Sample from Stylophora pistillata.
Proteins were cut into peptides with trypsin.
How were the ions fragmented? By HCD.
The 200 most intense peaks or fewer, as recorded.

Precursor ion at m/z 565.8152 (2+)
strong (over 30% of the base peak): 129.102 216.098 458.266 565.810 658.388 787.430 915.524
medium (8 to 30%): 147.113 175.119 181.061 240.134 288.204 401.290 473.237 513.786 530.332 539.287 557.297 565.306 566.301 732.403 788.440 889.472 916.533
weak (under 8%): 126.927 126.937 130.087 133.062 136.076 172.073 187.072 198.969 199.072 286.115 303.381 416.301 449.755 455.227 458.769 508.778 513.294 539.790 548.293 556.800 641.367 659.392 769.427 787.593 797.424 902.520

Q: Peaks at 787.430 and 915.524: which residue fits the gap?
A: The gap amounts to 128.094; the matching residue is lysine (K) at residue mass 128.095.

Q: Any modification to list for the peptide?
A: Negative.

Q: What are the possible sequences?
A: SQKEQEIIR [fairly confident]

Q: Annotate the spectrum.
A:
565.810  parent 2+
915.524  y7
787.430  y6
458.266  y7 2+
658.388  y5
216.098  b2
175.119  y1
557.297  parent-NH3 2+
513.786  y8-NH3 2+
788.440  y6 13C
916.533  y7 13C
530.332  y4
473.237  b4
401.290  y3
288.204  y2
458.769  y7 2+ 13C
556.800  parent-H2O 2+
769.427  y6-H2O
199.072  b2-NH3
659.392  y5 13C
641.367  y5-NH3
449.755  y7-NH3 2+
455.227  b4-H2O